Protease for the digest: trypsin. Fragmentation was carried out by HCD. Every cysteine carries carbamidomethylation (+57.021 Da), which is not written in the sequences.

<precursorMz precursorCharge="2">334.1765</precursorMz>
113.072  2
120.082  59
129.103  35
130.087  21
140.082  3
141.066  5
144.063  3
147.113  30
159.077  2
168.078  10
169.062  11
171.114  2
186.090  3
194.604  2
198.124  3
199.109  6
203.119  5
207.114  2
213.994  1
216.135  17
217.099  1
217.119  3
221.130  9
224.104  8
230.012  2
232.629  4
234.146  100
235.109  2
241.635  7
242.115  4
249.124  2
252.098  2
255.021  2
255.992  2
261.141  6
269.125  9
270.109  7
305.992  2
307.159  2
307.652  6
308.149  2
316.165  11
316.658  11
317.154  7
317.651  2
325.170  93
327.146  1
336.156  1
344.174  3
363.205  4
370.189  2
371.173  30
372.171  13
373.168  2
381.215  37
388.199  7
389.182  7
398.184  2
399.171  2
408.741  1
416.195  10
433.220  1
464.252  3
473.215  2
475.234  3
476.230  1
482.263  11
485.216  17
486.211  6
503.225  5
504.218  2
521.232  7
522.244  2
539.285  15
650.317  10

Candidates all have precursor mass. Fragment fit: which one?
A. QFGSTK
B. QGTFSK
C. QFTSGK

Answer: B
b and y ions matched to peaks: 3 for A, 7 for B and 3 for C.

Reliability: 99%
Fragment assignments: F immonium at 120.082; y_1-H2O at 129.103; y_1-NH3 at 130.087; internal GT-H2O at 141.066; y_1 at 147.113; internal GT at 159.077; b_2-H2O at 168.078; b_2-NH3 at 169.062; b_2 at 186.090; internal FS-CO at 207.114; y_2-H2O at 216.135; internal FS-H2O at 217.099; y_2-NH3 at 217.119; internal TF-CO at 221.130; y_4-H2O++ at 232.629; y_2 at 234.146; internal FS at 235.109; y_4++ at 241.635; internal TF at 249.124; y_5-H2O++ at 261.141; b_3-H2O at 269.125; b_3-NH3 at 270.109; precursor-H2O++ at 325.170; internal TFS at 336.156; y_3-H2O at 363.205; y_3 at 381.215; b_4-H2O at 416.195; y_4-H2O at 464.252; y_4 at 482.263; b_5-H2O at 503.225; y_5 at 539.285